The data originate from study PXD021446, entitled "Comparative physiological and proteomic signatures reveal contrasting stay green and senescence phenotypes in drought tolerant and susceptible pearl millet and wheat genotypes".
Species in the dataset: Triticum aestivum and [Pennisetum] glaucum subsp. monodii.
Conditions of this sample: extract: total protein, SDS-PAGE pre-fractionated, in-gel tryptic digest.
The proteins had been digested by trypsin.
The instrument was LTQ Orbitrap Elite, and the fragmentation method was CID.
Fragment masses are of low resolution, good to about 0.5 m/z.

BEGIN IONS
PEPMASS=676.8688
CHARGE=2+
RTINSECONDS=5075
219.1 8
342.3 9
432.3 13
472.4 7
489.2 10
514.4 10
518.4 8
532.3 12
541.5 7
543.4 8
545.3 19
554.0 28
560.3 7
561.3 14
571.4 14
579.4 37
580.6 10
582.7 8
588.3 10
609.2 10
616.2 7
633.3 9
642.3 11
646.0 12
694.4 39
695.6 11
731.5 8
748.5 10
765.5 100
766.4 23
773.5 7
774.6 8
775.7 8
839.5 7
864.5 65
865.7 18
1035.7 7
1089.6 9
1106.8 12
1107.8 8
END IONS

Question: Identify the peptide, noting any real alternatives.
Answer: FVAK(+43.01)VADFGLSR
Confidence in the match: fairly confident

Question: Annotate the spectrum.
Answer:
a2: 219.1
y4: 432.3
b4-NH3: 472.4
b4: 489.2
y9++: 518.4
y10++: 554.0
a5: 560.3
y5-H2O: 561.3
b5-NH3: 571.4
y5: 579.4
b5: 588.3
b6-NH3: 642.3
y6: 694.4
y7: 765.5
y7 iso1: 766.4
y8: 864.5
y8 iso1: 865.7
y9: 1035.7
y10-NH3: 1089.6
y10: 1106.8
y10 iso1: 1107.8

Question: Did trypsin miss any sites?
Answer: No missed sites.